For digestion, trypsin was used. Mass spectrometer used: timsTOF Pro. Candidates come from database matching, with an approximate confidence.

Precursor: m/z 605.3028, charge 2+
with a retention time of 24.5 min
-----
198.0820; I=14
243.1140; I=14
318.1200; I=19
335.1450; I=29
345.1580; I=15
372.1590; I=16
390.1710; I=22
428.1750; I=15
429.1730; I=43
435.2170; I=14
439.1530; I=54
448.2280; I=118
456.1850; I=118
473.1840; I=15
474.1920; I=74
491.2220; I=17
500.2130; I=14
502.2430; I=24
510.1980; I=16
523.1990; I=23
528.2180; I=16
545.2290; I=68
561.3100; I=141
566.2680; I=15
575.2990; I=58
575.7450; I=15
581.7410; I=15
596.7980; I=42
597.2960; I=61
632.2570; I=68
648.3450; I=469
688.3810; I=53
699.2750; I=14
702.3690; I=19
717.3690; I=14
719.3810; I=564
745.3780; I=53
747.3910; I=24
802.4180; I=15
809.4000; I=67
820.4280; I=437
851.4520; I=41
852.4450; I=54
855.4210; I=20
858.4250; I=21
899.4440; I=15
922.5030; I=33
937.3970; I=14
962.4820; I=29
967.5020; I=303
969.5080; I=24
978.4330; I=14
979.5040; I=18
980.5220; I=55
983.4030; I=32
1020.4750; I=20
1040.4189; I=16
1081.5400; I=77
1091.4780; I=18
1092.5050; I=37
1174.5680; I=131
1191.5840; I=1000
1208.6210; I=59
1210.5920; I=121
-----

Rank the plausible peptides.
* QNFTASIIC[Carbamidomethyl]R (99%)

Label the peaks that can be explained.
y2 = 335.1450; y3 = 448.2280; y4 = 561.3100; y5 = 648.3450; y6 = 719.3810; y7 = 820.4280; y8 = 967.5020; y9 = 1081.5400; b3 = 390.1710; b4 = 491.2220; y2-NH3 = 318.1200; y6-NH3 = 702.3690; y7-H2O = 802.4180; b3-H2O = 372.1590; b4-NH3 = 474.1920; b5-NH3 = 545.2290; b6-NH3 = 632.2570; b8-NH3 = 858.4250; precursor-NH3 2+ = 596.7980; precursor-NH3 2+ 13C = 597.2960